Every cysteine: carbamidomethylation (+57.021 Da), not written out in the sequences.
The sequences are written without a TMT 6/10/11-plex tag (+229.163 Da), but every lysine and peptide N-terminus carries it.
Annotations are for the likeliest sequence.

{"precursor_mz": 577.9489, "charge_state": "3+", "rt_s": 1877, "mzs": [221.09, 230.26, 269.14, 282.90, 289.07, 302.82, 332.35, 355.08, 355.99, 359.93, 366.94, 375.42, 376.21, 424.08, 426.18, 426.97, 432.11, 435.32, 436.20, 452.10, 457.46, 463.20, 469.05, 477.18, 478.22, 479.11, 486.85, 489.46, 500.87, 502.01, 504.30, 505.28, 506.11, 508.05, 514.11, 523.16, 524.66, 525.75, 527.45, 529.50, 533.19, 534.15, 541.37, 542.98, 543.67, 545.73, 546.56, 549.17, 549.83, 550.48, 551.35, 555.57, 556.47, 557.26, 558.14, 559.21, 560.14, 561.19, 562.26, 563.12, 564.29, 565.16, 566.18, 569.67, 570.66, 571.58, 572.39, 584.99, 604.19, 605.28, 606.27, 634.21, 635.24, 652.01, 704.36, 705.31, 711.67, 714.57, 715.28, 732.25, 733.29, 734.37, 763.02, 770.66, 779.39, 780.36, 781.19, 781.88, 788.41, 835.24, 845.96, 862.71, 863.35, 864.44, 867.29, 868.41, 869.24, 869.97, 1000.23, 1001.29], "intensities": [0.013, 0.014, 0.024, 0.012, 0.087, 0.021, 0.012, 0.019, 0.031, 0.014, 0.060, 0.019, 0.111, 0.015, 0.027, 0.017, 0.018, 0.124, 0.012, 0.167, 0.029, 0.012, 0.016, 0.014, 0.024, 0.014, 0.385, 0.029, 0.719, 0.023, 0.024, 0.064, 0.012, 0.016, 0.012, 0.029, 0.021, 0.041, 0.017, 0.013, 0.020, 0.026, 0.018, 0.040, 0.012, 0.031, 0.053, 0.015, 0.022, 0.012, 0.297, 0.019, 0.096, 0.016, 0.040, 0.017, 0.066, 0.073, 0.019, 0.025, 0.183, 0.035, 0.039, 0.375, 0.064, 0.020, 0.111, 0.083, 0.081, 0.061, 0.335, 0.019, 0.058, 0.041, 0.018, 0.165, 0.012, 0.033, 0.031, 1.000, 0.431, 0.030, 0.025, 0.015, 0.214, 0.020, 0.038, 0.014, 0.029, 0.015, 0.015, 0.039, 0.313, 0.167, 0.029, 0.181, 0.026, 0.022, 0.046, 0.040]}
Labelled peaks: 564.29 -> y4+, 635.24 -> y5+, 435.32 -> y7++, 604.19 -> b4+, 863.35 -> b6+, 584.99 -> b9++, 779.39 -> b12++, 289.07 -> a1+, 500.87 -> y8++ or b7++, 732.25 -> y6+ or b5+, 565.16 -> y4+ isotope, 864.44 -> b6+ isotope
Suggested sequence: SGTEQMHPAPYER
ID confidence: 0.99
Modifications: only the fixed ones
Formula: C71[13C]4H115N20[15N]O24S
Mass error: -0.0 ppm
Matched intensity: 40%
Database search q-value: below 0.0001
From protein: RalBP1-associated Eps domain-containing protein 2 (Reps2, Q80XA6)
Order not shown by the fragments: S1-E4, Q5-M6, H7-P8, P10-E12

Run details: Species: Mus musculus. Cleavage enzyme: trypsin. Fragmented by CID. Fragment masses are of low resolution, good to about 0.5 m/z.